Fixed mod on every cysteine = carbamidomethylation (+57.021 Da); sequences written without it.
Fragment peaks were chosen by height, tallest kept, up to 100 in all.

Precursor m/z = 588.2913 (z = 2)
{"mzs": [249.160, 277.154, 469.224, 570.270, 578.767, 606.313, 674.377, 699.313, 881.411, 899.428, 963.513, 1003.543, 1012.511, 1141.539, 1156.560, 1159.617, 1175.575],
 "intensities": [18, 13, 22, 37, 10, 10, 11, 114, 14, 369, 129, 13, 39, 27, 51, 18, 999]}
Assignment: YIK[Lactyl]ETYMR (90%)
PTMs: lactylation on K3 | Theoretical neutral mass: 1174.5692 Da | Precursor error: -1.0 ppm | Matched intensity: 86% | Cleavages seen: 5 of 7 | Measured neutral mass: 1174.568 Da
Interpreted peaks: p 1175.58; y(6) 899.43; y(5) 699.31; y(7) 1012.51; y(4) 570.27; y(3) 469.22; a(2) 249.16; y(6)-H2O 881.41; b(2) 277.15; b(4) 606.31

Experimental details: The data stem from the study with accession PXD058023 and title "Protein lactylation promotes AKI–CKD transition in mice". Organism of origin: Mus musculus. Experimental condition: material: kidney. Protein digestion was performed with trypsin. The peptides were measured on timsTOF Pro. Multiply charged fragments may be listed at their singly charged m/z, since the data were charge-deconvoluted.